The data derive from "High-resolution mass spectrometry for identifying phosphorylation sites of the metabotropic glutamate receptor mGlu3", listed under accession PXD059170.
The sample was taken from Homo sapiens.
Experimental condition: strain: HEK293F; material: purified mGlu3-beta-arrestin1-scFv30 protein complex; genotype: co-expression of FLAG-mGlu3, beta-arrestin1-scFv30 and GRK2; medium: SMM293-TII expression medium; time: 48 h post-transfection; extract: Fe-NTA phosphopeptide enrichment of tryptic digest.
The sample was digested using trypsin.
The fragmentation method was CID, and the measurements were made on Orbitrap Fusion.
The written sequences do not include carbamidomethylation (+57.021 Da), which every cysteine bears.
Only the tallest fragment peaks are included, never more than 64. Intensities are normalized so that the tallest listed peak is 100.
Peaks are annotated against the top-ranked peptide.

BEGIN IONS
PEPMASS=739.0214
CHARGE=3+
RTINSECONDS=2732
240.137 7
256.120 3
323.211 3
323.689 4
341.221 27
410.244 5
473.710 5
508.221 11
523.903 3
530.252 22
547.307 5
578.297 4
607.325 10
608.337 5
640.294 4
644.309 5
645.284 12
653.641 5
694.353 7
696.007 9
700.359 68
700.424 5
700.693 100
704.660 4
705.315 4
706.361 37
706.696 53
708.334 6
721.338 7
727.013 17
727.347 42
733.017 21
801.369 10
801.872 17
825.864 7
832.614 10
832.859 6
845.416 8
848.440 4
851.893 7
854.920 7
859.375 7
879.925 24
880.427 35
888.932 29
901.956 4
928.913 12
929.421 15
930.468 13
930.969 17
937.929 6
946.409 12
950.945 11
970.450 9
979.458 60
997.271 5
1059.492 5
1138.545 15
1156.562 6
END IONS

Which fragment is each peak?
341.221 (y_3 +PPK), 508.221 (y_4 +S(+79.97)), 645.284 (y_5 +H), 859.375 (y_7 +DV), 946.409 (y_8 +S), 473.710 (y_8++), 1059.492 (y_9 +L), 530.252 (y_9++), 644.309 (y_11++ +LD), 708.334 (y_13++ +GA), 801.369 (y_15++ +GE), 851.893 (y_16++ +T), 950.945 (y_18++ +PT), 979.458 (y_19++ +G), 696.007 (y_20+++ +K), 1156.562 (b_12), 937.929 (b_18++), 323.211 (y_3-H2O), 410.244 (y_4-H3PO4), 547.307 (y_5-H3PO4), 323.689 (y_6-H3PO4++), 848.440 (y_8-H3PO4), 901.956 (y_18-H3PO4++), 930.468 (y_19-H3PO4++), 970.450 (y_19-H2O++), 240.137 (b_2-H2O), 1138.545 (b_12-H2O), 727.347 (b_15-H2O++), 845.416 (b_17-H2O++), 888.932 (b_18-H3PO4++), 928.913 (b_18-H2O++), 706.361 (precursor-H3PO4+++), 733.017 (precursor-H2O+++), 706.696 (precursor-H3PO4+++ M+1), 801.872 (y_15++ M+1), 929.421 (b_18-H2O++ M+1), 930.969 (y_19-H3PO4++ M+1)

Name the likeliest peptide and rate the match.
EKGPTTGEGALDLSDVHS(+79.97)PPK
Match confidence: 0.99
Alternatives: none found